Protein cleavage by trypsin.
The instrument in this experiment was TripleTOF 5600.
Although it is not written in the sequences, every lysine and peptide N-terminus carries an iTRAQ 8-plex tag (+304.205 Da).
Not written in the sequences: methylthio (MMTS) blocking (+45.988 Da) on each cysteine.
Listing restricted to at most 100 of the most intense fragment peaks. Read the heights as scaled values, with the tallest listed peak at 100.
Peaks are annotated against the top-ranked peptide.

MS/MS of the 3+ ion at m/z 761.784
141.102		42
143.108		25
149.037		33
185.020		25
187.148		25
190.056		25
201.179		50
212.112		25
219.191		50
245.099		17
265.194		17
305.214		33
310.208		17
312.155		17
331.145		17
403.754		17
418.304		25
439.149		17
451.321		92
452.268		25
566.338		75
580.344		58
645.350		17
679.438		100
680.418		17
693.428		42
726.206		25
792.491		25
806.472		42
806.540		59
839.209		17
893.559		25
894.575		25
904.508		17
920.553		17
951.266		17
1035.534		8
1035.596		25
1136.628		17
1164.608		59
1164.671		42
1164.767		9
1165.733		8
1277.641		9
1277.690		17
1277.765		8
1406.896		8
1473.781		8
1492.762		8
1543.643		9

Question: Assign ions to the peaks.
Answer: 451.321 y1 +K; 566.338 y2 +D; 679.438 y3 +L; 893.559 y5 +TI; 580.344 b2 +FQ; 693.428 b3 +I; 920.553 b5 +LN; 1035.596 b6 +D; 1164.608 b7 +E; 1277.690 b8 +I; 1136.628 a7; 305.214 intact tag

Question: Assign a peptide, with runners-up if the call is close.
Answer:
- FQILNDEIITILDK - high

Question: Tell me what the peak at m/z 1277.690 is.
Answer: At m/z 1277.690: b8, corresponding to the first 8 residues (FQILNDEI), charge 1+.